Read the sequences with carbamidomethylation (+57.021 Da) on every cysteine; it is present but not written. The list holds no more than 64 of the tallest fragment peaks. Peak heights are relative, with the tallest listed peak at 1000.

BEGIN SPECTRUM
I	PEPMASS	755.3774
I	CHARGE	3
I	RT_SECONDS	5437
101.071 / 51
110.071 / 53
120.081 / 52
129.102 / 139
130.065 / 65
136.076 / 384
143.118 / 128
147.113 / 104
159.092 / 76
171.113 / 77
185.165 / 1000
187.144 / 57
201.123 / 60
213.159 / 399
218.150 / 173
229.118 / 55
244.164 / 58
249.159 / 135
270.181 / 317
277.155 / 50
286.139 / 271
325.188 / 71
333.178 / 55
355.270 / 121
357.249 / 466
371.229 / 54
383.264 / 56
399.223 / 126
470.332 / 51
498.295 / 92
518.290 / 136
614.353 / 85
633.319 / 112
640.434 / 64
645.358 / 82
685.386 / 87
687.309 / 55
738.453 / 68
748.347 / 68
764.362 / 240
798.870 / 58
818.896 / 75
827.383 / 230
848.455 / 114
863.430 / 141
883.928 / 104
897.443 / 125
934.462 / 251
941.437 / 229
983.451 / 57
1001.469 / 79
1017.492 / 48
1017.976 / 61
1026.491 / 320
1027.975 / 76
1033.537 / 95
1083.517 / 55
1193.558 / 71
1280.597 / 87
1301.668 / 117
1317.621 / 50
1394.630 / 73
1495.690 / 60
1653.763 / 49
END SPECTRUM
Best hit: VIGIDLGTTNSCVAVMDGKDAK
Estimated confidence: confident, 99%
Calculated monoisotopic mass: 2263.1188 Da; Precursor mass error: -3.7 ppm; Bond coverage: 19 of 21; Order not shown by the fragments: V1-I2, G18-K19
Peak annotations:
y1: 147.113
y2: 218.150
y3: 333.178
y5: 518.290
y6: 633.319
y7: 764.362
y8: 863.430
y9: 934.462
y10: 1033.537
y11: 1193.558
y12: 1280.597
y13: 1394.630
y14: 1495.690
y14++: 748.347
y15++: 798.870
y16: 1653.763
y16++: 827.383
y17++: 883.928
y18++: 941.437
y20++: 1026.491
b2: 213.159
b3: 270.181
b4: 383.264
b5: 498.295
y1-H2O: 129.102
y2-NH3: 201.123
y20-H2O++: 1017.492
y20-NH3++: 1017.976
a2: 185.165
a4: 355.270
IG-CO internal: 143.118
IG internal: 171.113
ID internal: 229.118
GID internal: 286.139
IGID internal: 399.223

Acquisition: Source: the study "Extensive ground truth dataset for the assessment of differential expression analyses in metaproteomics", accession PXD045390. Digestion enzyme: trypsin. Precursors were fragmented using HCD; instrument: Orbitrap Exploris 480.